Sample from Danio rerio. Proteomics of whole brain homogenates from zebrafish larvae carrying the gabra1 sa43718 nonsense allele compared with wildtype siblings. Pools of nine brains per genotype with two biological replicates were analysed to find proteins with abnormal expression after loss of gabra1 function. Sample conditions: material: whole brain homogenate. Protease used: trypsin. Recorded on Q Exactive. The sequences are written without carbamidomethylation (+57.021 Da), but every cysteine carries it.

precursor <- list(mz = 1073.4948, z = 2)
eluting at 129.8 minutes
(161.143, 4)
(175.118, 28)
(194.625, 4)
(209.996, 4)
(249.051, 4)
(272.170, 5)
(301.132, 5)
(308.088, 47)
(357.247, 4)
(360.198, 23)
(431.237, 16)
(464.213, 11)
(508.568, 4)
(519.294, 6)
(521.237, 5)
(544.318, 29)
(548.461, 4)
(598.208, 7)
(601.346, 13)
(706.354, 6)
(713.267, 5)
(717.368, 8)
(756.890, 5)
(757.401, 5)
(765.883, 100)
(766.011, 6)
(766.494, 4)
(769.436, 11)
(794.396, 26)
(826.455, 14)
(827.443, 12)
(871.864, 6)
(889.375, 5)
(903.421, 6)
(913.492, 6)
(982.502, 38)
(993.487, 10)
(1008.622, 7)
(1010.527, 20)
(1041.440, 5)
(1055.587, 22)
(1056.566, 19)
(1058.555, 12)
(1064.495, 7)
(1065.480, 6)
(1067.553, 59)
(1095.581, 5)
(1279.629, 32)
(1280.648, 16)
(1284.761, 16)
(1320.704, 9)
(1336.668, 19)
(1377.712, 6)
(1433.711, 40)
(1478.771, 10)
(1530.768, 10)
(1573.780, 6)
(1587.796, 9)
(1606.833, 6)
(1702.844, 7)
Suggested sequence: GEAGEDGPPGPDGPSGPAGLAGQR
Match confidence: near certain, 99%
Elemental formula: C88H136N28O35 | Bonds covered: 16 of 23 | Source protein: Collagen type II, alpha 1 (col2a1a, Q2LDA1) | Position in protein: 961-984 | Protein's organism: Danio rerio | Precursor neutral mass: 2144.975 Da | Order not shown by the fragments: G1-E5, P11-D12, P17-A18, G22-Q23
Explained peaks:
- y(1), 175.118
- y(3), 360.198
- y(4), 431.237
- y(5), 544.318
- y(6), 601.346
- y(8), 769.436
- y(9), 826.455
- y(10), 913.492
- y(11), 1010.527
- y(12), 1067.553
- y(14), 1279.629
- y(15), 1336.668
- y(16), 1433.711
- y(16) 2+, 717.368
- y(17), 1530.768
- y(17) 2+, 765.883
- y(18), 1587.796
- y(18) 2+, 794.396
- y(19), 1702.844
- b(8), 713.267
- y(17)-H2O 2+, 756.890
- b(7)-H2O, 598.208
- precursor-H2O 2+, 1064.495
- PPGPD internal, 464.213
- PPGPDG internal, 521.237